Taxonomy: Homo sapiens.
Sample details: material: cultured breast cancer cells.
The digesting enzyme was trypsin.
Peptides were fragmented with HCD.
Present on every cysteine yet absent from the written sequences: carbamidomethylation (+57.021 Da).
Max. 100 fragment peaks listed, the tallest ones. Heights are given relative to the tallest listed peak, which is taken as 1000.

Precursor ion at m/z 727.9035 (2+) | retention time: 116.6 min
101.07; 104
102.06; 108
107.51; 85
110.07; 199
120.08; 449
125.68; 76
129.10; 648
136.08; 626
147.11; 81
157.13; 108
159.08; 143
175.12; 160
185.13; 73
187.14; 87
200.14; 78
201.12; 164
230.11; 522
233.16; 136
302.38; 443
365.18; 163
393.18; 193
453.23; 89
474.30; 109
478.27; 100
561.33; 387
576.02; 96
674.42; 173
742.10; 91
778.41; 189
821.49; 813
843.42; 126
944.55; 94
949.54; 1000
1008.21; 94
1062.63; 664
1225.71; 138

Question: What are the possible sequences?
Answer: TGAYLQFLSVLSR
Posterior probability: 99%
Alternatives: n/a

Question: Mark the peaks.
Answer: 949.54 [y8], 821.49 [y7], 1062.63 [y9], 136.08 [Imm-Y], 230.11 [b3], 120.08 [Imm-F], 561.33 [y5], 393.18 [b4], 674.42 [y6], 201.12 [int(LS)], 365.18 [a4], 175.12 [y1], 159.08 [b2], 474.30 [y4], 101.07 [Imm-Q]

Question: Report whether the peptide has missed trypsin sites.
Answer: Zero missed sites.

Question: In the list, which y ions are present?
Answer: y1, y4, y5, y6, y7, y8 and y9.

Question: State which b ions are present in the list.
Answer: b2, b3 and b4.